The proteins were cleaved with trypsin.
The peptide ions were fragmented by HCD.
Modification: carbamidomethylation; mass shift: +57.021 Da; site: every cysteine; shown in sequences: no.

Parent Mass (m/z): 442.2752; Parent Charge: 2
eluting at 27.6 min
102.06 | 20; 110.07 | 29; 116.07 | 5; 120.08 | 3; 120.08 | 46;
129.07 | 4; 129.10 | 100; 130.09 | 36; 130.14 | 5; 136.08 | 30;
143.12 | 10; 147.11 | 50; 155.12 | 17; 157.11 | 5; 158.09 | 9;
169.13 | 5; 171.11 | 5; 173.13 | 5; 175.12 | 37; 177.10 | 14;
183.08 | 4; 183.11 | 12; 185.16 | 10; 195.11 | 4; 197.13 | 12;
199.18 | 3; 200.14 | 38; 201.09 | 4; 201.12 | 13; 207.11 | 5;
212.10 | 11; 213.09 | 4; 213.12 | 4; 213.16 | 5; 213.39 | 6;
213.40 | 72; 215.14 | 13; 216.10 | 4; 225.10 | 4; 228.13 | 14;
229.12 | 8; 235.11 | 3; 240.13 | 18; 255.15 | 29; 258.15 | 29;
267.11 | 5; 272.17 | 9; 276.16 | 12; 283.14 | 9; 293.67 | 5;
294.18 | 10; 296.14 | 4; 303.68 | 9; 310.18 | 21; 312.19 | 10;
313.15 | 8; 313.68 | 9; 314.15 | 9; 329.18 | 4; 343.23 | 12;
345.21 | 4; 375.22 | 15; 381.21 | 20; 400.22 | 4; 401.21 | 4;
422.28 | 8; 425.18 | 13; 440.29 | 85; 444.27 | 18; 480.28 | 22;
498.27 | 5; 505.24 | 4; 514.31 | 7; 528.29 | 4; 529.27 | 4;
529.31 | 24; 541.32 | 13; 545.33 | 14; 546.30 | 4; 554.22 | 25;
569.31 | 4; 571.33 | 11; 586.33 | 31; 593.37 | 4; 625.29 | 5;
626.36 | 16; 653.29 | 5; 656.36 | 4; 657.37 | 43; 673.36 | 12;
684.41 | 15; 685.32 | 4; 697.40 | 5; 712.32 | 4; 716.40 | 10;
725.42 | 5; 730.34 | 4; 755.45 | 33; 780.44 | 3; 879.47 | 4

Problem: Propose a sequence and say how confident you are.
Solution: KALMPPVK
ID confidence: confident, 99%

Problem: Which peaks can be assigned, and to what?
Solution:
147.11 y1
343.23 y3
440.29 y4
571.33 y5
684.41 y6
755.45 y7
200.14 b2
444.27 b4
541.32 b5
129.10 y1-H2O
130.09 y1-NH3
422.28 y4-H2O
183.11 b2-NH3
294.18 PPV internal